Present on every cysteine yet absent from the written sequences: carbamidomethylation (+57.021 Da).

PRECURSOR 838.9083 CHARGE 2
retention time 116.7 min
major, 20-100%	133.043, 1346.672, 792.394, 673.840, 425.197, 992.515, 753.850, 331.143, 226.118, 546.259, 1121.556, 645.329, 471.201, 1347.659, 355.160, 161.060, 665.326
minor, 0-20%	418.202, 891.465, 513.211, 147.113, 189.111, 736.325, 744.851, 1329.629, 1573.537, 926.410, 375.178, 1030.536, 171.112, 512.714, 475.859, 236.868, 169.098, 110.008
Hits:
  GLCPQETVFVQERN (near certain)
Molecular formula: C71H113N21O24S
Protein match: UBX domain-containing protein 7 (UBXN7, O94888)
Protein's organism: Homo sapiens
Precursor neutral mass: 1675.802 Da
What each peak is:
133.043 → imm. C(cam)
171.112 → b2
226.118 → int. PQ
331.143 → b3
355.160 → int. PQE
418.202 → y3
546.259 → y4
645.329 → y5
665.326 → y11-NH3 2+
673.840 → y11 2+
744.851 → y12-H2O 2+
753.850 → y12 2+
792.394 → y6
891.465 → y7
992.515 → y8
1121.556 → y9
1329.629 → y11-NH3
1346.672 → y11

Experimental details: The sample is from Homo sapiens. Conditions of this sample: material: colorectal tissue, microdissected cells (FFPE); clinical group: adenoma. Fragmentation was carried out by HCD.